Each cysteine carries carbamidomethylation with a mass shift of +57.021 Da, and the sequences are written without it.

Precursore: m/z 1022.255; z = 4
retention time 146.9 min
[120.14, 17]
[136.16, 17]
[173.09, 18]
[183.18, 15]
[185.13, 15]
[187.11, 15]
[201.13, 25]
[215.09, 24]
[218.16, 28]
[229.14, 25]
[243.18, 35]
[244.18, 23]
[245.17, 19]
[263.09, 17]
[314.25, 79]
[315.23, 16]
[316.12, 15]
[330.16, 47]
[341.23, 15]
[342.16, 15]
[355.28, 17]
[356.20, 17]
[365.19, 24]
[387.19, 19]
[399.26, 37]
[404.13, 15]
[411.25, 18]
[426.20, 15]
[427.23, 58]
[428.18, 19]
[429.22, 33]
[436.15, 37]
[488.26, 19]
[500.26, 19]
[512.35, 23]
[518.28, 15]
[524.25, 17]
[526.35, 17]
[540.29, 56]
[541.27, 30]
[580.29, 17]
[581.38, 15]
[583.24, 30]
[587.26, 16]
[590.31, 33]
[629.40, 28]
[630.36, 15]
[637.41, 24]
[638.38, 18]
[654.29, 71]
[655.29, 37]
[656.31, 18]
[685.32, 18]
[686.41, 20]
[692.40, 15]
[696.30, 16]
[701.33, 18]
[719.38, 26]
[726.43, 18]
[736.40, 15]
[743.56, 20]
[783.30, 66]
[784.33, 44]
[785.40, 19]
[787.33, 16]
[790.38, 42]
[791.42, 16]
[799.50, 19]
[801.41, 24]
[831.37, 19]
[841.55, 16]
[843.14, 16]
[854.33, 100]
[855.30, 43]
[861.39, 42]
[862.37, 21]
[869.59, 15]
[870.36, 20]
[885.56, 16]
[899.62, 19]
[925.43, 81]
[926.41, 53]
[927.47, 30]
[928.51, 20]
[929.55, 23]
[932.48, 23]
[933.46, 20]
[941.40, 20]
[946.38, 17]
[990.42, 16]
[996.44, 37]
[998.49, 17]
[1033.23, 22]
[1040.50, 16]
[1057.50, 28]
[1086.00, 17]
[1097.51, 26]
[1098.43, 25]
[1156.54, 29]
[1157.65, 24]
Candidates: {"NINVITACSVPDKSVSDDFM[Oxidation]HAVLSNCATGIVLPAPEK": "probable, 90%"}
Modifications: oxidation on M20; Calculated monoisotopic mass: 4084.9908 Da; Matched intensity: 11%; Bonds covered: 4 of 37; Precursor neutral mass: 4084.991 Da; Residues the ladder does not order: N1-A7, C8-D18, F19-H21, A22-V32, L33-K38
Peak identities:
* 120.14 = F immonium
* 314.25 = a3
* 426.20 = y4-H2O
* 654.29 = y6
* 726.43 = b7
* 736.40 = y7-NH3
* 783.30 = b21 3+
* 1086.00 = y20 2+

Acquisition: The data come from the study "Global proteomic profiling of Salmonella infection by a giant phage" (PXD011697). The sample was prepared from Salmonella phage SPN3US. The peptides come from proteins digested with trypsin. Instrument of acquisition: Orbitrap Fusion Lumos. Fragment tolerance: 0.5 m/z.